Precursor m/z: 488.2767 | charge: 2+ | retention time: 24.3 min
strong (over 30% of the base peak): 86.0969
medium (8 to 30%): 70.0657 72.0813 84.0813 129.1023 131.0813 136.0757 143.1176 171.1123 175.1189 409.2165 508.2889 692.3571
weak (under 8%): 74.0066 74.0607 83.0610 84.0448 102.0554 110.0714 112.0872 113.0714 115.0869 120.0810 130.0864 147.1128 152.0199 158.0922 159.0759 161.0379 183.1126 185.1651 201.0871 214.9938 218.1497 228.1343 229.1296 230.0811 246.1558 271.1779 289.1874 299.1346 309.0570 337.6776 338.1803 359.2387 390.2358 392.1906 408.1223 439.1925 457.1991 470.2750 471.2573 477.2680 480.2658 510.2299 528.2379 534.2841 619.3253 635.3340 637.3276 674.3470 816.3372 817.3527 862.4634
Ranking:
1. LGLGTGSTAAK (confidence 99%)
Molecular formula: C41H74N12O15
Mass error: -0.8 ppm
Intensity explained: 56%
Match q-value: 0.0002
Observed mass: 974.539 Da
Order not fixed by the main ion series: none
What each peak is:
86.0969,immonium L/I
129.1023,y1-H2O
692.3571,y8
171.1123,b2
143.1176,a2
84.0813,immonium K-NH3
131.0813,GT-CO internal
147.1128,y1
159.0759,GT internal
534.2841,y6
635.3340,y7
218.1497,y2
862.4634,y10
674.3470,y8-H2O
289.1874,y3
271.1779,y3-H2O
74.0607,immonium T
337.6776,y8-H2O++
130.0864,y1-NH3
477.2680,y5
390.2358,y4
228.1343,GLG internal

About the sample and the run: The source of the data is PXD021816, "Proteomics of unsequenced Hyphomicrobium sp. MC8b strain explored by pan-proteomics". In terms of species, the sample is from Hyphomicrobium sp. MC8b. Sample conditions: strain: MC8b; material: cells; medium: mineral minimal medium; time: exponential phase; genome: PRJEB40967. Proteins were cut into peptides with trypsin. Tandem mass spectra were obtained on Q Exactive HF.